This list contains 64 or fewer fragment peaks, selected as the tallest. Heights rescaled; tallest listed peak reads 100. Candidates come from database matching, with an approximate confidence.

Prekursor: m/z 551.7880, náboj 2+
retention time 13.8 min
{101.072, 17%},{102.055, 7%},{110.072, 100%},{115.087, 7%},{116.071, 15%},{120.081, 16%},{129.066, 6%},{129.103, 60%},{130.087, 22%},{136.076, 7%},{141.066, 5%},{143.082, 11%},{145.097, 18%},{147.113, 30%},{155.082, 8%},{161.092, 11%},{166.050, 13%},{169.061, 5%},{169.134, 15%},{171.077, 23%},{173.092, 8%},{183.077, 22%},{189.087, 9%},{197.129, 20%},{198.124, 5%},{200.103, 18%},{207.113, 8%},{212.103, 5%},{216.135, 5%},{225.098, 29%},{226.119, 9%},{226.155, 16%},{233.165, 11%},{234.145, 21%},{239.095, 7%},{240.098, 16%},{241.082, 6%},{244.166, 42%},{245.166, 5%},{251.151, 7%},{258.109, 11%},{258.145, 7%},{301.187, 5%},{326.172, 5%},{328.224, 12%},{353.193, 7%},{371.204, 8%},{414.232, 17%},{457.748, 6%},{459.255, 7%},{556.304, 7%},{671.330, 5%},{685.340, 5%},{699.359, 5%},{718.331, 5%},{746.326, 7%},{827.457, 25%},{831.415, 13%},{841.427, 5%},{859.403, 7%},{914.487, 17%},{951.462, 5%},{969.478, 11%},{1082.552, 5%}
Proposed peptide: STSPGRC[Carbamidomethyl]LPK - near certain, 99%
Monoisotopic mass: 1101.5601 Da
Explained intensity: 37%
Bonds covered: 5 of 9
Protein's organism: Mus musculus
Peak identities:
| m/z | ion |
|---|---|
| 129.103 | y1-H2O |
| 130.087 | y1-NH3 |
| 147.113 | y1 |
| 161.092 | a2 |
| 171.077 | b2-H2O |
| 189.087 | b2 |
| 226.155 | y2-H2O |
| 244.166 | y2 |
| 258.109 | b3-H2O |
| 414.232 | y7++ |
| 457.748 | y8++ |
| 718.331 | a7 |
| 746.326 | b7 |
| 827.457 | y7 |
| 831.415 | a8 |
| 859.403 | b8 |
| 914.487 | y8 |

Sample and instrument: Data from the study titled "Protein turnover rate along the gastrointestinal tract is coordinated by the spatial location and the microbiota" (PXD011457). The sample material stems from Mus musculus. Protease: trypsin. Fragmentation: HCD.